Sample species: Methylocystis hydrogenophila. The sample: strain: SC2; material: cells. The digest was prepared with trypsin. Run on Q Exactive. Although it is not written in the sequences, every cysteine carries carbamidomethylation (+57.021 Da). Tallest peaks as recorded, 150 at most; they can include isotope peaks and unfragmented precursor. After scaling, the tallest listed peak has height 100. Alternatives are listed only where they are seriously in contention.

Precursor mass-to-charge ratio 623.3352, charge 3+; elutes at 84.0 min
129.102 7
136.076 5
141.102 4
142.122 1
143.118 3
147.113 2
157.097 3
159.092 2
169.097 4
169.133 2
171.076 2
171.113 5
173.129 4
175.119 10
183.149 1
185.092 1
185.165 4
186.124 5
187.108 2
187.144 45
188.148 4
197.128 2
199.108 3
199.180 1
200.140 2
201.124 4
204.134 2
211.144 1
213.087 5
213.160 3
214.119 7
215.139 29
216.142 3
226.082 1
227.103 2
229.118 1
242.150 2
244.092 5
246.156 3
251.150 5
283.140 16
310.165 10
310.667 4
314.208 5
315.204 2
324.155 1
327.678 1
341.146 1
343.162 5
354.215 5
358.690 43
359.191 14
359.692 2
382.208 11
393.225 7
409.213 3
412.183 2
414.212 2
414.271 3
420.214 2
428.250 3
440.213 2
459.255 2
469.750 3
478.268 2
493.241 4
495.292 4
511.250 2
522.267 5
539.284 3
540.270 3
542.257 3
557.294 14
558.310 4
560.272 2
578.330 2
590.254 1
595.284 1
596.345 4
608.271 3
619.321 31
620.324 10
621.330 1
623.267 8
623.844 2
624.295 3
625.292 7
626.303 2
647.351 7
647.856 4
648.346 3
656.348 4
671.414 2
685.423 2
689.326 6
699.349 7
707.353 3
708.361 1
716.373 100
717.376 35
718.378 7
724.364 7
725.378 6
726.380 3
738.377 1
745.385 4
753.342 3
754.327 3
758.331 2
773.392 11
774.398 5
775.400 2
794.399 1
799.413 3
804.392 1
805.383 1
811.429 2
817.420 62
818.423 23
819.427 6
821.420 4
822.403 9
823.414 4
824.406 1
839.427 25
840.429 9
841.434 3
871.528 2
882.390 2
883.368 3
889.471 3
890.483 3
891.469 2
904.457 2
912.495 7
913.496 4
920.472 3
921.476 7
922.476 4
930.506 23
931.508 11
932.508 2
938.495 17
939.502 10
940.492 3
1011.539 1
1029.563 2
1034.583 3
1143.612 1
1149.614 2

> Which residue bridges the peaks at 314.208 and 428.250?
They sit 114.042 apart, and that matches asparagine (N) (residue mass 114.043).

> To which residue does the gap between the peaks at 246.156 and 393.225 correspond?
The residue matching the gap of 147.069 is phenylalanine (F), residue mass 147.068.

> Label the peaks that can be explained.
* 175.119 = y1
* 246.156 = y2
* 393.225 = y3
* 522.267 = y4
* 619.321 = y5
* 310.165 = y5^2+
* 716.373 = y6
* 358.690 = y6^2+
* 817.420 = y7
* 409.213 = y7^2+
* 930.506 = y8
* 1143.612 = y10
* 215.139 = b2
* 314.208 = b3
* 428.250 = b4
* 557.294 = b5
* 725.378 = b7
* 839.427 = b8
* 938.495 = b9
* 699.349 = y6-17
* 799.413 = y7-18
* 912.495 = y8-18
* 647.351 = y12-18^2+
* 197.128 = b2-18
* 539.284 = b5-18
* 540.270 = b5-17
* 821.420 = b8-18
* 822.403 = b8-17
* 921.476 = b9-17
* 187.144 = a2
* 811.429 = a8
* 141.102 = PA-28 internal
* 169.097 = PA internal
* 171.113 = TP-28 internal
* 185.165 = LV-28 internal
* 186.124 = VN-28 internal
* 199.108 = TP internal
* 213.160 = LV internal
* 214.119 = VN internal
* 226.082 = NE-18 internal
* 227.103 = EP internal
* 244.092 = NE internal
* 283.140 = PAN internal
* 324.155 = PPE internal
* 341.146 = NEP internal
* 343.162 = VNE internal
* 382.208 = PANV internal
* 412.183 = NEPA internal
* 440.213 = VNEP internal
* 495.292 = PANVL internal
* 596.345 = PANVLT internal
* 188.148 = a2 13C
* 216.142 = b2 13C
* 310.667 = y5^2+ 13C
* 359.191 = y6^2+ 13C
* 359.692 = y6^2+ 13C2
* 620.324 = y5 13C
* 621.330 = y5 13C2
* 647.856 = y12-18^2+ 13C
* 717.376 = y6 13C
* 718.378 = y6 13C2
* 726.380 = b7 13C
* 818.423 = y7 13C
* 819.427 = y7 13C2
* 840.429 = b8 13C
* 841.434 = b8 13C2
* 913.496 = y8-18 13C
* 922.476 = b9-17 13C
* 931.508 = y8 13C
* 932.508 = y8 13C2
* 939.502 = b9 13C

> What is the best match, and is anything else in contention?
  TLVNEPANVLTPPEFAR | 99%